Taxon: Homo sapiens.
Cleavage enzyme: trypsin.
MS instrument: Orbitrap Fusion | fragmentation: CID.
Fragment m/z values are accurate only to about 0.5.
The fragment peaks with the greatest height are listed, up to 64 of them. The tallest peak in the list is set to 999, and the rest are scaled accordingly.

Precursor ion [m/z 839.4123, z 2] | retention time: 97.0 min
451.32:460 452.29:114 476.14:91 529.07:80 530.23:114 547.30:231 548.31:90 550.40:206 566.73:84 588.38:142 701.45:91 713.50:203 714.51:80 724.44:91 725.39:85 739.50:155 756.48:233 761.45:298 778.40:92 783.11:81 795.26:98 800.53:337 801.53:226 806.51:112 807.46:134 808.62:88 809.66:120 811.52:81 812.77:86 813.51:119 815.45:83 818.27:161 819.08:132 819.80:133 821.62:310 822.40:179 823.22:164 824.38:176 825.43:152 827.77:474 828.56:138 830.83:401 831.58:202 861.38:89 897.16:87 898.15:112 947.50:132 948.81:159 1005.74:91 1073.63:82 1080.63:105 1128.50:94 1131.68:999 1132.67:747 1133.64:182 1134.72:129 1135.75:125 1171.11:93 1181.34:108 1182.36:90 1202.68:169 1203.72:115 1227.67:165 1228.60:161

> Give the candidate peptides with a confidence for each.
NSNC[Carbamidomethyl]APSFSYVK[TMTpro], probability 0.99

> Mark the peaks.
y(1) at 451.32, y(1) isotope at 452.29, b(4) at 476.14, b(5)-NH3 at 530.23, b(5) at 547.30, b(5) isotope at 548.31, y(2) at 550.40, y(3) at 713.50, y(3) isotope at 714.51, y(4) at 800.53, y(4) isotope at 801.53, precursor-H2O^2+ at 830.83, b(8)-NH3 at 861.38, y(5) or b(9)-H2O at 947.50, b(10) at 1128.50, y(7) at 1131.68, y(7) isotope at 1132.67, y(8) at 1202.68, y(8) isotope at 1203.72

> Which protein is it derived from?
Tyrosine-protein phosphatase non-receptor type 13 (PTPN13, Q12923), residues 159 to 170.